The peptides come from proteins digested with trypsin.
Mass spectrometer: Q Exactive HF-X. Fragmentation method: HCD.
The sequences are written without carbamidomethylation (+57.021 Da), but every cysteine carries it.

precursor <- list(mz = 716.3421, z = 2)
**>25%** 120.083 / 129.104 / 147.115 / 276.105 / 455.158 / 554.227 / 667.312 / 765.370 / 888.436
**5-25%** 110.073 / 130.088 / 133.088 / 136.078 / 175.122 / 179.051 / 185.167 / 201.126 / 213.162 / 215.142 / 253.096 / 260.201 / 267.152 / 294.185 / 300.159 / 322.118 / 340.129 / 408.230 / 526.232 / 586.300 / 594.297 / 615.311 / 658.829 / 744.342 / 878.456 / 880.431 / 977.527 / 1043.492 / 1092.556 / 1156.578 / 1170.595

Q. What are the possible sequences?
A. N[+0.9840]SHDVIPMENFK (0.99)

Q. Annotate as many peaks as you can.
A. [(110.073, "imm(H)"), (120.083, "imm(F)"), (129.104, "y1-H2O"), (130.088, "y1-NH3"), (147.115, "y1"), (185.167, "internal VI-CO"), (213.162, "internal VI"), (253.096, "internal HD"), (294.185, "y2"), (322.118, "b3-H2O"), (340.129, "b3"), (408.230, "y3"), (455.158, "b4"), (526.232, "a5"), (554.227, "b5"), (615.311, "y10^2"), (658.829, "y11^2"), (667.312, "b6"), (765.370, "y6"), (878.456, "y7"), (977.527, "y8"), (1092.556, "y9")]

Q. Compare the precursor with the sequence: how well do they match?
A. The error is +13.7 ppm, given a calculated m/z of 716.3323.